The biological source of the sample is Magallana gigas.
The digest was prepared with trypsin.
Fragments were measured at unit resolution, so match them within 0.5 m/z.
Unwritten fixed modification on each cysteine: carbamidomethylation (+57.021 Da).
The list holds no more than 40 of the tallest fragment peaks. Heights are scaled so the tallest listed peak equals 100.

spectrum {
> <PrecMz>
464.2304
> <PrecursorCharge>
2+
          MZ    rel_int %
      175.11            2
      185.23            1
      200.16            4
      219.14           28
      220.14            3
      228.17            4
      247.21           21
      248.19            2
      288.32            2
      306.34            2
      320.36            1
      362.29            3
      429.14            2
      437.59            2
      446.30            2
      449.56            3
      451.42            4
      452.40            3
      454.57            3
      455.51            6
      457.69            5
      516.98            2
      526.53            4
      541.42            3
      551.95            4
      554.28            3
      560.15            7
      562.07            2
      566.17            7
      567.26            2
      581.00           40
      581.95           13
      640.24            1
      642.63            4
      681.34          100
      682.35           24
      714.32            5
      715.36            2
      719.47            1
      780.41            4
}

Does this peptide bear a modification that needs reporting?
None.

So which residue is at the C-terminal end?
Residue: arginine (R).

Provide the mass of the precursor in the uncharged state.
926.446 Da, obtained as 2 × (m/z − 1.00728).

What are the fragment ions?
175.11: y1 +R, 451.42: y3 +YI, 681.34: y5 +DD, 780.41: y6 +V, 247.21: b2 +FV, 362.29: b3 +D, 219.14: a2, 682.35: y5 iso1

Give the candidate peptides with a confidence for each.
FVDDYIR 0.99

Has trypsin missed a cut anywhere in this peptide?
There are none.

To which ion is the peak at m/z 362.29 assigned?
The signal at m/z 362.29 corresponds to b3, namely the first 3 residues (FVD), charge 1+.

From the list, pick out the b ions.
b2 and b3.